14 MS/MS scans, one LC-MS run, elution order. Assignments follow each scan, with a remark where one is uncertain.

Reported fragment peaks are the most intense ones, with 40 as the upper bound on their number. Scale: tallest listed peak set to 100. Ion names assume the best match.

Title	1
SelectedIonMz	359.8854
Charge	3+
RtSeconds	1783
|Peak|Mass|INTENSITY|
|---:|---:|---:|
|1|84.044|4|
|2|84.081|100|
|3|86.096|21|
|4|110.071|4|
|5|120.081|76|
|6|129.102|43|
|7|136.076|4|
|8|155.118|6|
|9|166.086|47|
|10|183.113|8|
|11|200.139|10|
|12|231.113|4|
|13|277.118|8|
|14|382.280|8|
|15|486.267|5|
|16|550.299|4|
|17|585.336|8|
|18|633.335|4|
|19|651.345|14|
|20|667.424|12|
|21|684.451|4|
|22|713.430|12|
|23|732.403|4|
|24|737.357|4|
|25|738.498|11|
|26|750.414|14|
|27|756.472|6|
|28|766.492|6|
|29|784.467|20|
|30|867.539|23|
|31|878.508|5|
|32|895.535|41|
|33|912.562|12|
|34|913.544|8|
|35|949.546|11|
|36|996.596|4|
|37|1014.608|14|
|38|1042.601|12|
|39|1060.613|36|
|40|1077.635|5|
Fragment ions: imm(E-18) = 84.044, imm(K-17) = 84.081, imm(F) = 120.081, y1 = 166.086, b2-17 = 183.113, b2 = 200.139, y2-18 = 277.118, int. TRVE = 486.267, y4 = 550.299, y5-18 = 633.335, y5 = 651.345, b6-17 = 667.424, b6 = 684.451, y6-18 = 732.403, y6 = 750.414, b7-17 = 766.492, y7 = 878.508, b8-17 = 895.535, b8 = 912.562, y8 = 949.546, parent = 1077.635
Putative IDs:
1. KAKVTRVEF (0.99)
Mods: none; Precursor error: +0.1 ppm; Matched intensity: 61%; Taxon: Homo sapiens

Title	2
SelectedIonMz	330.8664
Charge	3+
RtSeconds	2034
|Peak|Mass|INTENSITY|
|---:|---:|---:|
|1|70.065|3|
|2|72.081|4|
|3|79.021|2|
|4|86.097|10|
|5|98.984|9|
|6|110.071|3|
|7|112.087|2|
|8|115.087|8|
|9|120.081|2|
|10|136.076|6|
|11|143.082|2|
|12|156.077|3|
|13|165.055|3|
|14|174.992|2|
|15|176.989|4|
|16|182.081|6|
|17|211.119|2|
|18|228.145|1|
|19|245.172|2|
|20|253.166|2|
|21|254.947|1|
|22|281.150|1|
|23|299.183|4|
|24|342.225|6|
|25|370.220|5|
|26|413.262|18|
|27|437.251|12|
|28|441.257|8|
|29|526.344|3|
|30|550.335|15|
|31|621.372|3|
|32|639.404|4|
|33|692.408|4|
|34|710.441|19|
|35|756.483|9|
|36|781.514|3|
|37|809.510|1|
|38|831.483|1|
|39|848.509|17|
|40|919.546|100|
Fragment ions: imm(V) = 72.081, imm(L/I) = 86.097, imm(R-17) = 112.087, a2 = 115.087, imm(Y) = 136.076, b2 = 143.082, y1 = 182.081, int. AR = 228.145, y2 = 281.150, b3 = 299.183, a4 = 342.225, b4 = 370.220, a5 = 413.262, y3 = 437.251, b5 = 441.257, y4 = 550.335, y5 = 621.372, y6 = 692.408, b7 = 710.441, a8 = 781.514, b8 = 809.510, y7-17 = 831.483, y7 = 848.509, y8 = 919.546
Putative IDs:
1. AARAALRVY (0.99)
Mods: none; Precursor error: +0.3 ppm; Matched intensity: 83%; Taxon: Homo sapiens

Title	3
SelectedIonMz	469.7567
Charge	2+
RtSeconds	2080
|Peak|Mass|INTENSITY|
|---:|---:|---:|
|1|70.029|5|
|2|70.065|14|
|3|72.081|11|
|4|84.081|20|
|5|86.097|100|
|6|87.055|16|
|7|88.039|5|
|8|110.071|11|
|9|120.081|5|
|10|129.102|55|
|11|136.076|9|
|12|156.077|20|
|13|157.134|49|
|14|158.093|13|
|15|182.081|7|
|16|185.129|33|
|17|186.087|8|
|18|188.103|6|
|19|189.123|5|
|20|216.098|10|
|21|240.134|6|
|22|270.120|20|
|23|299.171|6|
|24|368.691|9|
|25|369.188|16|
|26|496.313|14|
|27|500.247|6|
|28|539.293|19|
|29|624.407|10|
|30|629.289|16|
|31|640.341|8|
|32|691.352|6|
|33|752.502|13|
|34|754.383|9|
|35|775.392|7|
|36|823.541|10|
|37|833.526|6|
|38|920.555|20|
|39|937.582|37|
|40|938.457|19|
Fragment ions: imm(V) = 72.081, imm(L/I) = 86.097, imm(N) = 87.055, imm(H) = 110.071, y1 = 156.077, a2 = 157.134, b2 = 185.129, int. NT-28 = 188.103, int. NT = 216.098, y2 = 270.120, b3 = 299.171, y7-18^2 = 368.691, y3 = 369.188, y5 = 539.293, y6 = 640.341, y7 = 754.383
Putative IDs:
1. LANTGIVNH (0.99)
Mods: none; Precursor error: +0.8 ppm; Matched intensity: 52%; Taxon: Homo sapiens
Likely co-fragmented peptide: NAKKPPLGL, 2+, precursor 469.30. Ions: b2 = 186.087, y2 = 189.123, y5 = 496.313, y6 = 624.407, y7 = 752.502, y8 = 823.541

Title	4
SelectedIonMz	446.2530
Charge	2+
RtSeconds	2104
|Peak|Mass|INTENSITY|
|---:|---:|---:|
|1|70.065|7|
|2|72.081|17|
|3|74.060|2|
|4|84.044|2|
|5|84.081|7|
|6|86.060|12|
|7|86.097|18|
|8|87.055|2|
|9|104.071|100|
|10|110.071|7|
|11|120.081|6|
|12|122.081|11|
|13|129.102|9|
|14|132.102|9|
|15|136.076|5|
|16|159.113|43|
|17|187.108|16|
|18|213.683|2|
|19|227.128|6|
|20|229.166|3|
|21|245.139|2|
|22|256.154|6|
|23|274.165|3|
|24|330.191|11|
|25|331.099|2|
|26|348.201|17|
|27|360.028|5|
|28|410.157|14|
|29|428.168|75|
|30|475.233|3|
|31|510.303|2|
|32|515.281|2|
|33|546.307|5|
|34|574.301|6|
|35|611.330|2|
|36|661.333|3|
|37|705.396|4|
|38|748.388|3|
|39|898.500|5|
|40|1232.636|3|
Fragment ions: imm(V) = 72.081, imm(K-17) = 84.081, imm(L/I) = 86.097, y1 = 132.102, a2 = 159.113, b2 = 187.108, b7 = 661.333, y7 = 705.396
Putative IDs:
1. SVAGKM[Oxidation]AVL (0.90)
Mods: oxidation on M6; Precursor error: +2.1 ppm; Matched intensity: 26%; Taxon: Homo sapiens

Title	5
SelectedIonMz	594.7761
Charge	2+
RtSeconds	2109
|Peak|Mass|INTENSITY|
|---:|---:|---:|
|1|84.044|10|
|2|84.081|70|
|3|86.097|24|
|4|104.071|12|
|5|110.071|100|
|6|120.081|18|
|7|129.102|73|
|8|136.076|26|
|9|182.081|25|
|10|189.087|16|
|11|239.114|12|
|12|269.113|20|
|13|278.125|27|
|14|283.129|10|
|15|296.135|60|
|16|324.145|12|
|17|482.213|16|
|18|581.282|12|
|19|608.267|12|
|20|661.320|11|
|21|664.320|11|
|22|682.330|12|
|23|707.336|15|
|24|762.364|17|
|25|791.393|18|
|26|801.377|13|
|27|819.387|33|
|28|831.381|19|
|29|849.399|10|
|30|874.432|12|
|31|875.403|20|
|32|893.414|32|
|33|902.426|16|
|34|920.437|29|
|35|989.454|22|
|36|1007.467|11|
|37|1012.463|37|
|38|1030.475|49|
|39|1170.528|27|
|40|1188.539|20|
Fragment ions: imm(H) = 110.071, imm(Y) = 136.076, y1 = 182.081, int. TS = 189.087, int. TH = 239.114, y2 = 269.113, b3-18 = 278.125, b3 = 296.135, int. HW = 324.145, b4 = 482.213, b5 = 581.282, y5 = 608.267, b6-18 = 664.320, b6 = 682.330, y6 = 707.336, a7 = 791.393, b7-18 = 801.377, b7 = 819.387, y7-18 = 875.403, y7 = 893.414, b8-18 = 902.426, b8 = 920.437, b9-18 = 989.454, b9 = 1007.467, y8-18 = 1012.463, y8 = 1030.475, parent = 1188.539
Putative IDs:
1. SAHWVTHTSY (0.99)
Mods: none; Precursor error: +1.4 ppm; Matched intensity: 68%; Taxon: Homo sapiens

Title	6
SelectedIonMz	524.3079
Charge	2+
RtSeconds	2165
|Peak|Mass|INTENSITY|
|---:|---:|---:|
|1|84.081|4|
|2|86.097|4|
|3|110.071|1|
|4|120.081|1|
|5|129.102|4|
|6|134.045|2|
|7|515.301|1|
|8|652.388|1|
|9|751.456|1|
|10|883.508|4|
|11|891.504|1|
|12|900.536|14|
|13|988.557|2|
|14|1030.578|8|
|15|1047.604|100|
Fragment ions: imm(L/I) = 86.097, imm(F) = 120.081, parent-18^2 = 515.301, b6-17 = 652.388, b7-17 = 751.456, y8 = 891.504, parent = 1047.604
Putative IDs:
1. RAIARTVNF (0.60)

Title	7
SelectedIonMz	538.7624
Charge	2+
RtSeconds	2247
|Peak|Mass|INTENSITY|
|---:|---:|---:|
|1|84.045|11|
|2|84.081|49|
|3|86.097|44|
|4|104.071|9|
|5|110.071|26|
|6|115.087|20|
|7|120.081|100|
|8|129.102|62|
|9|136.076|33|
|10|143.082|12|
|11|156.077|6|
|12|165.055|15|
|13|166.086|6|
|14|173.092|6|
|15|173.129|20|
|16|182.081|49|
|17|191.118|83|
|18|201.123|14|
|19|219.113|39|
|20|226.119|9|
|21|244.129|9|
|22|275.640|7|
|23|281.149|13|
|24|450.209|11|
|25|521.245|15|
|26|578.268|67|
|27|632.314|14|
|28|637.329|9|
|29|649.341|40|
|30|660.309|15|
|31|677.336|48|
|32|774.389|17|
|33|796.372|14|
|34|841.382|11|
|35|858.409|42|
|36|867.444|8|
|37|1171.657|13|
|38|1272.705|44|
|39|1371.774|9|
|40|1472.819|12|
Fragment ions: imm(Q-17) = 84.045, imm(H) = 110.071, imm(F) = 120.081, imm(Y) = 136.076, y1 = 182.081, a2 = 191.118, b2 = 219.113, y2 = 281.149, int. PSHQ = 450.209, int. PSHQQ = 578.268, int. PSHQQV = 677.336, b7 = 796.372, y7-17 = 841.382, y7 = 858.409
Putative IDs:
1. FAPSHQQVY (0.90)
Mods: none; Precursor error: +1.4 ppm; Matched intensity: 53%; Taxon: Homo sapiens
Likely co-fragmented peptide: AATVTGKLVHANFGTK, 3+, precursor 538.97. Ions: b2 = 143.082, b3 = 244.129, y6 = 637.329, y7 = 774.389, y11 = 1171.657, y12 = 1272.705, y13 = 1371.774, y14 = 1472.819

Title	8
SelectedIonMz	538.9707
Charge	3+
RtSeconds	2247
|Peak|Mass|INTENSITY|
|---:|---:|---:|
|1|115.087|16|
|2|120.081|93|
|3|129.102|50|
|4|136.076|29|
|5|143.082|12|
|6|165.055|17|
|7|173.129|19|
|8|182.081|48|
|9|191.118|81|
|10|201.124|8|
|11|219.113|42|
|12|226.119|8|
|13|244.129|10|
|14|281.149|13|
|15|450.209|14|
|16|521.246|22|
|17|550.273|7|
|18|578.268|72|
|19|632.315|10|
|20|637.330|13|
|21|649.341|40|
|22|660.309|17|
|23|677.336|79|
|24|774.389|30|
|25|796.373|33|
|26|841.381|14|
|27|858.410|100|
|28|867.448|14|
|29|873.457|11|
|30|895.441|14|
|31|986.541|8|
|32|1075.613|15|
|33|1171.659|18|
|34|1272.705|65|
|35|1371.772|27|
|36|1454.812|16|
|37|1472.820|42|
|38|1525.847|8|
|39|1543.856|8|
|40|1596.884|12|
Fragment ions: a2 = 115.087, imm(F) = 120.081, y1-18 = 129.102, b2 = 143.082, b3-18 = 226.119, b3 = 244.129, y6 = 637.330, y7 = 774.389, y8 = 873.457, y9 = 986.541, y11 = 1171.659, y12 = 1272.705, y13 = 1371.772, y14-18 = 1454.812, y14 = 1472.820, y15-18 = 1525.847, y15 = 1543.856
Putative IDs:
1. AATVTGKLVHANFGTK (0.99)
Mods: none; Precursor error: +0.8 ppm; Matched intensity: 38%; Taxon: Homo sapiens

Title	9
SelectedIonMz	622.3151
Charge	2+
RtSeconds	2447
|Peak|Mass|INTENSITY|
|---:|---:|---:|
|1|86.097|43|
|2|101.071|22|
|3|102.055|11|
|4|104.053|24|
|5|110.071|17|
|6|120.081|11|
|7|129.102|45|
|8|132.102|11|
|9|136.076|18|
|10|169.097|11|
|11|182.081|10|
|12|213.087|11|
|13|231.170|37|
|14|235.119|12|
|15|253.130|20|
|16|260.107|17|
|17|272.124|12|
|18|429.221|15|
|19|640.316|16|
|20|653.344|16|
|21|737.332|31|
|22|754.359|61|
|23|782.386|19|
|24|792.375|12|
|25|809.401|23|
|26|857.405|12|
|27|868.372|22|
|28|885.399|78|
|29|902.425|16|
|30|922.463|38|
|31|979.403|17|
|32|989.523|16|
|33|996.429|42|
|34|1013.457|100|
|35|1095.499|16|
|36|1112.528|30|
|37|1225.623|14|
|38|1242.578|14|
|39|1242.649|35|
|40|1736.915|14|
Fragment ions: imm(L/I) = 86.097, imm(Q) = 101.071, imm(M) = 104.053, y1 = 132.102, y2 = 231.170, int. MQ = 260.107, b4 = 429.221, b6 = 640.316, b7-17 = 737.332, b7 = 754.359, a8 = 857.405, b8-17 = 868.372, b8 = 885.399, b9-17 = 996.429, b9 = 1013.457, b10-17 = 1095.499, b10 = 1112.528
Putative IDs:
1. SARNPNNMQVL (0.99)
Mods: none; Precursor error: +1.4 ppm; Matched intensity: 58%; Taxon: Homo sapiens

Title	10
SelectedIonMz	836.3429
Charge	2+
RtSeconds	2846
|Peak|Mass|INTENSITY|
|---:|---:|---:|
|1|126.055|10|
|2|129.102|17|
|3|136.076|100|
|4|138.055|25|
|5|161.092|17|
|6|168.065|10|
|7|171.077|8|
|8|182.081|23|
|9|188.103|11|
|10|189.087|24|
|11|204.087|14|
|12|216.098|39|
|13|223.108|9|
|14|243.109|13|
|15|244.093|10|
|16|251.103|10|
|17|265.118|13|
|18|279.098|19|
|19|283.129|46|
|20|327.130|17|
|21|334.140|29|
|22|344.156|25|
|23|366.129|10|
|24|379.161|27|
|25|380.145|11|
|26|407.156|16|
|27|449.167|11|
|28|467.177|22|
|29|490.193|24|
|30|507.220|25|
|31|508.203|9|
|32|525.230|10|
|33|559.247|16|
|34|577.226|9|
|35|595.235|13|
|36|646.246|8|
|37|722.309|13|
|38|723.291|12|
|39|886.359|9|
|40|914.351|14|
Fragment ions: imm(Y) = 136.076, a2 = 161.092, b2-18 = 171.077, y1 = 182.081, int. QS-28 = 188.103, b2 = 189.087, int. QS = 216.098, int. SY-28 = 223.108, int. QN = 243.109, int. DQ = 244.093, int. SY = 251.103, y2-18 = 265.118, int. YD = 279.098, y2 = 283.129, b3-18 = 334.140, int. SQQ = 344.156, int. SYD = 366.129, y3-18 = 379.161, y3-17 = 380.145, int. YDQ = 407.156, b4-18 = 449.167, b4 = 467.177, y4-18 = 507.220, y4-17 = 508.203, y4 = 525.230, b5-18 = 577.226, b5 = 595.235, y6-18 = 722.309, y6-17 = 723.291, y7-17 = 886.359, b8-18 = 914.351
Putative IDs:
1. TSYDQSSYSQQNTY (0.90)
Mods: none; Precursor error: +1.0 ppm; Matched intensity: 81%; Taxon: Homo sapiens

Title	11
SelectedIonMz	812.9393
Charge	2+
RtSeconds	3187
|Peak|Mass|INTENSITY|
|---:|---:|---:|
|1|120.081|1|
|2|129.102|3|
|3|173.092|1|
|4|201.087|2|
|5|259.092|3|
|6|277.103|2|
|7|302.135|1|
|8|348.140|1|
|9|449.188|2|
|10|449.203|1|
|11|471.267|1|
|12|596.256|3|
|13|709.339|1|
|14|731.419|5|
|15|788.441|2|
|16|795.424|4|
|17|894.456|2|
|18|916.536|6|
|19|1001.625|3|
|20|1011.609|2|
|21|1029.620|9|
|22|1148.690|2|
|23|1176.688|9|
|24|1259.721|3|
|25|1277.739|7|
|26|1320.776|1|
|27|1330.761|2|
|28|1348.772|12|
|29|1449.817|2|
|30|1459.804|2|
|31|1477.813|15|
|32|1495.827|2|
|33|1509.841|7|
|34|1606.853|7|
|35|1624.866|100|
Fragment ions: imm(F) = 120.081, int. TA = 173.092, int. AE = 201.087, y2-18 = 259.092, y2 = 277.103, int. TAE = 302.135, y3 = 348.140, y4 = 449.188, int. FTAE = 449.203, b4 = 471.267, y5 = 596.256, y6 = 709.339, b6 = 731.419, b7 = 788.441, y8 = 894.456, b8 = 916.536, a9 = 1001.625, b9-18 = 1011.609, b9 = 1029.620, a10 = 1148.690, b10 = 1176.688, b11-18 = 1259.721, b11 = 1277.739, a12 = 1320.776, b12-18 = 1330.761, b12 = 1348.772, a13 = 1449.817, b13-18 = 1459.804, b13 = 1477.813, y13 = 1509.841, parent = 1624.866
Putative IDs:
1. DAKRFIGKIFTAEE (0.99)
Mods: none; Precursor error: +1.2 ppm; Matched intensity: 93%; Taxon: Homo sapiens

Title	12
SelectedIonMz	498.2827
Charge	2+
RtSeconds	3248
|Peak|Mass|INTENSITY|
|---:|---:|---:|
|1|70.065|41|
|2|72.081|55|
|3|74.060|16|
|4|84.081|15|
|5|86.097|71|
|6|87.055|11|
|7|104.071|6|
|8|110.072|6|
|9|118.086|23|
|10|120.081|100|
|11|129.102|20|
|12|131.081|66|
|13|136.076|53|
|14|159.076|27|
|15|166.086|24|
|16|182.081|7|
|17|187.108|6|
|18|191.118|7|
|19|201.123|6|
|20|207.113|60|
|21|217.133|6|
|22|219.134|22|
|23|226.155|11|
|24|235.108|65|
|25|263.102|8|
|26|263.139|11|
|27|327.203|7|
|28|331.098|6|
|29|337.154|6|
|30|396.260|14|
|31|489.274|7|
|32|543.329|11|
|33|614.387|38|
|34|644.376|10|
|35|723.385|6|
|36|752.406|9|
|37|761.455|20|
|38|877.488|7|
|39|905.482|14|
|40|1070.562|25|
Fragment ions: imm(P) = 70.065, imm(V) = 72.081, imm(T) = 74.060, imm(K-17) = 84.081, y1 = 118.086, imm(F) = 120.081, imm(Y) = 136.076, y2-18 = 201.123, a2 = 207.113, y2 = 219.134, int. PK = 226.155, b2 = 235.108, int. PKAV = 396.260, parent-18^2 = 489.274, y6 = 614.387, y7 = 761.455
Putative IDs:
1. YAFPKAVTV (0.99)
Mods: none; Precursor error: +2.1 ppm; Matched intensity: 59%; Taxon: Homo sapiens

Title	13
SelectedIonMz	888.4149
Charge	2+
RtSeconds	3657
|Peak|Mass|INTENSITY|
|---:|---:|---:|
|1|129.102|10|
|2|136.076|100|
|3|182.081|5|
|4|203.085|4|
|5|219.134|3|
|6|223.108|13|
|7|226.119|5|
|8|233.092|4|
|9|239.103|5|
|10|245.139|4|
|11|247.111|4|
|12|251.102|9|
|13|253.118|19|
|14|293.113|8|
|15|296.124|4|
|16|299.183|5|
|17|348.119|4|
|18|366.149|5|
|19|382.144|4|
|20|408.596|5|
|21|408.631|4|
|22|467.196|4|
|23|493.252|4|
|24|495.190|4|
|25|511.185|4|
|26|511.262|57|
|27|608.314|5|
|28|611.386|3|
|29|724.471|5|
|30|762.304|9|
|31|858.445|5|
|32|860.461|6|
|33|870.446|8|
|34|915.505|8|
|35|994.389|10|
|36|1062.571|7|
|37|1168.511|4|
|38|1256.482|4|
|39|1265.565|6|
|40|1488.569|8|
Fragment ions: imm(Y) = 136.076, y1 = 182.081, y2 = 239.103, y3 = 296.124, b3 = 299.183, b5-18 = 493.252, b5 = 511.262, b6 = 608.314, b9 = 915.505, b10 = 1062.571, y11 = 1168.511, y12 = 1265.565
Putative IDs:
1. RAAPDPPPLFDDTSGGY (0.99)
Mods: none; Precursor error: -0.6 ppm; Matched intensity: 55%; Taxon: Homo sapiens

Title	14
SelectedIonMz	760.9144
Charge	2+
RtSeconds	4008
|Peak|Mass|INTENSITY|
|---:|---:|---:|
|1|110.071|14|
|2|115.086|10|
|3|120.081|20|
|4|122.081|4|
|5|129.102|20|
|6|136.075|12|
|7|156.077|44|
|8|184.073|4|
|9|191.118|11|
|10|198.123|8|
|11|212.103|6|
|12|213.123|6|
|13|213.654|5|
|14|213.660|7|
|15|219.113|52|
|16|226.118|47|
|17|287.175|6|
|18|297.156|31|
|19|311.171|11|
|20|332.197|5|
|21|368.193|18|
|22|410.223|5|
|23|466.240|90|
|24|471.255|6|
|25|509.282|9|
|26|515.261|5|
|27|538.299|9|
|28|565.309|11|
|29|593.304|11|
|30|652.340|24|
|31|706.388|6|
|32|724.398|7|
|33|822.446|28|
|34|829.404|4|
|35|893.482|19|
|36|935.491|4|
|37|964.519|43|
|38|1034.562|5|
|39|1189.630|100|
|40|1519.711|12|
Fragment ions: imm(H) = 110.071, imm(F) = 120.081, y1 = 156.077, a2 = 191.118, int. PQ-28 = 198.123, int. PN = 212.103, b2 = 219.113, int. PQ = 226.118, int. PQA = 297.156, int. VPN = 311.171, b3 = 332.197, int. PQAA = 368.193, y4 = 466.240, int. PQAAGL = 538.299, y5 = 565.309, y6 = 652.340, y8 = 822.446, y9 = 893.482, y10 = 964.519, y12 = 1189.630
Putative IDs:
1. FAIPQAAGLSVPNVH (0.99)
Mods: none; Precursor error: -0.3 ppm; Matched intensity: 80%; Taxon: Homo sapiens

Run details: The study covers Homo sapiens and Human immunodeficiency virus 1. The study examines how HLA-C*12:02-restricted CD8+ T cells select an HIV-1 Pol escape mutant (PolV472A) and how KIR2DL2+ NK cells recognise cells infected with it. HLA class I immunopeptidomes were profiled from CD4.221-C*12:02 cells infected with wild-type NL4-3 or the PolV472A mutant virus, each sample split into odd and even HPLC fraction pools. The sample: strain: CD4.221-C*12:02; material: B lymphoblastoid cells; treatment: HIV-1 NL4-3 PolV472A infection; genotype: virus Pol V472A mutant; time: 3 days post infection; extract: HLA class I peptides (W6/32 immunoprecipitation); fraction: odd fraction pool. These peptides were analyzed without prior protease digestion. The measurements were made on Q Exactive HF.